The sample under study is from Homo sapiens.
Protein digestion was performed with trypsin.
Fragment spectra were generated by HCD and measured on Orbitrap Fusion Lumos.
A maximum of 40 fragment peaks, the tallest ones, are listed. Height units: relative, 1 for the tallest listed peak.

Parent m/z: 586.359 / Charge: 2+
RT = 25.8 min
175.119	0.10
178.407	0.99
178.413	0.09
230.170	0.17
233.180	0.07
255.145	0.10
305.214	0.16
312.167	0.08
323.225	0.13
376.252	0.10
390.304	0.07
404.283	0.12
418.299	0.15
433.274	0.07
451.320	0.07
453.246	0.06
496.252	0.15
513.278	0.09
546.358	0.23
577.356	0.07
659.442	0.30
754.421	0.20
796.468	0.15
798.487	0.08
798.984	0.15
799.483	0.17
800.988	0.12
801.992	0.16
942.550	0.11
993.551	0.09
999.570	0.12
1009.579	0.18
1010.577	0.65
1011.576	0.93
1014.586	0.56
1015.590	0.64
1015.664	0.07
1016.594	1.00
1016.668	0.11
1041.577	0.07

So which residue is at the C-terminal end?
Arginine, i.e. R.

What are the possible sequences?
[TMTpro]-AGLLPSGPR 0.99

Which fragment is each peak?
ion	m/z
y1	175.119
y2-NH3	255.145
cleaved tag	305.214
y3-NH3	312.167
b1	376.252
b2	433.274
y5-NH3	496.252
y5	513.278
b3	546.358
precursor-H2O++	577.356
b4	659.442
y8	796.468

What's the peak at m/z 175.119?
The peak at m/z 175.119 is the ion y1, which here means the last residue (R), charge 1+.

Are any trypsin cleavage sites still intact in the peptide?
Missed sites: 0.